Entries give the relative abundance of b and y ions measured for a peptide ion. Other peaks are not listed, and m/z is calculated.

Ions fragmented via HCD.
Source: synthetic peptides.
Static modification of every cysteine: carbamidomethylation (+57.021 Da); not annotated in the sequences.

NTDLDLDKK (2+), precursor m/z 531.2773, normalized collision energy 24
147.113 100 y1
216.098 569 b2
275.208 450 y2
331.125 140 b3
366.219 10 y6^2+
390.235 50 y3
423.732 80 y7^2+
444.209 70 b4
474.256 450 y8^2+
503.319 130 y4
559.236 100 b5
618.346 240 y5
672.320 70 b6
731.430 360 y6
787.347 210 b7
846.457 999 y7
915.442 20 b8
947.504 100 y8

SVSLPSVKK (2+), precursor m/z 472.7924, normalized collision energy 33
147.113 100 y1
187.108 380 b2
274.140 190 b3
275.208 160 y2
279.684 70 y5^2+
374.276 50 y3
429.276 20 y8^2+
461.308 40 y4
484.277 20 b5
558.361 889 y5
671.445 120 y6
758.477 999 y7

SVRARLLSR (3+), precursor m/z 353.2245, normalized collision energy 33
175.119 999 y1
187.108 125 b2
262.151 437 y2
285.677 297 b5^2+
322.714 109 y5^2+
342.219 156 b6^2+
358.232 328 y6^2+
375.235 484 y3
398.761 62 b7^2+
414.246 94 b4
436.283 78 y7^2+
442.277 94 b8^2+
488.319 390 y4

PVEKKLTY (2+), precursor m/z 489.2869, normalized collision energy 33
182.081 470 y1
197.128 629 b2
283.129 450 y2
326.171 190 b3
348.226 60 b6^2+
398.750 390 b7^2+
440.761 240 y7^2+
454.266 140 b4
524.308 290 y4
582.361 340 b5
652.403 340 y5
695.445 240 b6
781.445 999 y6
796.493 80 b7
880.514 569 y7

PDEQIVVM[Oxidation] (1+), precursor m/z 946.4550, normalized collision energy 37
166.053 140 y1
213.087 460 b2
265.122 90 y2
342.130 500 b3
470.188 999 b4
583.272 210 b5
682.341 30 b6

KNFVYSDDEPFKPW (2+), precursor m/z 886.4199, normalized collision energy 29
205.097 70 y1
243.145 40 b2
302.150 999 y2
390.214 40 b3
430.245 70 y3
489.282 80 b4
652.345 60 b5
674.366 60 y5
739.377 20 b6
784.375 30 b13^2+
803.409 30 y6
854.404 40 b7
918.436 20 y7
969.431 70 b8
1033.463 10 y8
1098.474 160 b9
1120.495 40 y9
1283.558 50 y10
1342.595 60 b11
1382.626 20 y11
1470.690 50 b12

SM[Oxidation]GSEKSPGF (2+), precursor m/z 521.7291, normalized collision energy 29
166.086 330 y1
223.108 70 y2
235.075 799 b2
292.096 140 b3
320.160 759 y3
379.128 60 b4
407.193 320 y4
410.679 50 b8^2+
439.190 40 b9^2+
478.213 160 y9^2+
508.171 50 b5
535.287 170 y5
636.266 70 b6
664.330 140 y6
723.298 270 b7
751.362 120 y7
808.384 999 y8
877.372 110 b9

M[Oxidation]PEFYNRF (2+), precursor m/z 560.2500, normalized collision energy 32
166.086 276 y1
245.095 172 b2
322.187 86 y2
374.138 138 b3
436.230 500 y3
486.732 344 y7^2+
599.294 637 y4
746.362 999 y5
875.405 672 y6
972.457 482 y7

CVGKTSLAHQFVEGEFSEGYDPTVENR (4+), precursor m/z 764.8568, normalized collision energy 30
175.119 50 y1
260.106 60 b2
289.162 90 y2
317.128 10 b3
358.190 320 y6^2+
415.704 60 y7^2+
418.204 110 y3
445.223 10 b4
517.273 110 y4
541.774 50 b10^2+
546.270 10 b5
615.308 70 b11^2+
618.321 130 y5
626.633 40 b17^3+
633.302 10 b6
664.843 100 b12^2+
715.373 999 y6
729.364 140 b13^2+
757.875 90 b14^2+
817.424 20 b8
822.396 470 b15^2+
830.400 310 y7
895.930 130 b16^2+
939.446 70 b17^2+
954.483 50 b9
993.464 110 y8
1003.967 20 b18^2+
1032.478 160 b19^2+
1050.485 190 y9
1171.523 50 b21^2+
1328.678 40 b12

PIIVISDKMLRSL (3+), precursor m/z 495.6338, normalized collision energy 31
211.144 320 b2
324.228 150 b3
375.235 30 y3
423.297 80 b4
475.260 80 y8^2+
488.319 150 y4
531.802 280 y9^2+
536.381 40 b5
581.337 400 y10^2+
619.360 230 y5
637.879 999 y11^2+
694.421 370 y12^2+
747.455 80 y6
862.482 60 y7
949.514 230 y8
1062.598 170 y9
1161.666 40 y10

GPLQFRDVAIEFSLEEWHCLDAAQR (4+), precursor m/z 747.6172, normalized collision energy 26
155.081 130 b2
175.119 50 y1
268.166 80 b3
303.178 20 y2
374.215 40 y3
396.224 60 b4
407.714 40 b7^2+
445.252 190 y4
457.248 90 b8^2+
485.730 90 y8^2+
492.767 260 b9^2+
543.293 20 b5
549.309 190 b10^2+
560.279 90 y5
578.769 140 y9^2+
587.939 60 y14^3+
613.830 270 b11^2+
643.291 110 y10^2+
668.648 10 y16^3+
673.363 90 y6
687.364 70 b12^2+
699.394 20 b6
707.812 340 y11^2+
730.880 30 b13^2+
764.354 400 y12^2+
807.870 749 y13^2+
814.421 50 b7
815.725 40 y20^3+
833.393 170 y7
851.944 10 b15^2+
864.748 130 y21^3+
881.404 999 y14^2+
907.434 200 y22^3+
913.489 120 b8
945.129 130 y23^3+
945.926 689 y15^2+
970.452 150 y8
984.526 529 b9
1002.468 220 y16^2+
1037.986 120 y17^2+
1097.610 170 b10
1156.532 60 y9
1226.653 130 b11
1285.574 30 y10
1414.617 20 y11

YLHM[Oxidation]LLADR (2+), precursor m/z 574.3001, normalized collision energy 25
175.119 80 y1
277.155 30 b2
361.183 60 y3
414.214 150 b3
436.226 999 y7^2+
474.267 60 y4
492.768 130 y8^2+
561.249 40 b4
587.351 80 y5
674.333 30 b5
734.387 160 y6
787.417 40 b6
871.445 150 y7
973.481 50 b8

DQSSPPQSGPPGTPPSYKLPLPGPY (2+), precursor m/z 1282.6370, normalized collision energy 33
244.093 60 b2
279.134 500 y2
331.125 10 b3
336.155 170 y3
433.208 999 y4
515.210 20 b5
546.292 30 y5
612.262 10 b6
643.345 160 y6
740.321 40 b7
743.901 20 y14^2+
756.429 60 y7
827.353 70 b8
840.953 50 y16^2+
884.374 40 b9
884.524 30 y8
1025.536 10 y20^2+
1047.587 10 y9
1074.062 260 y21^2+
1134.619 10 y10
1231.672 20 y11
1236.549 30 b13
1328.725 150 y12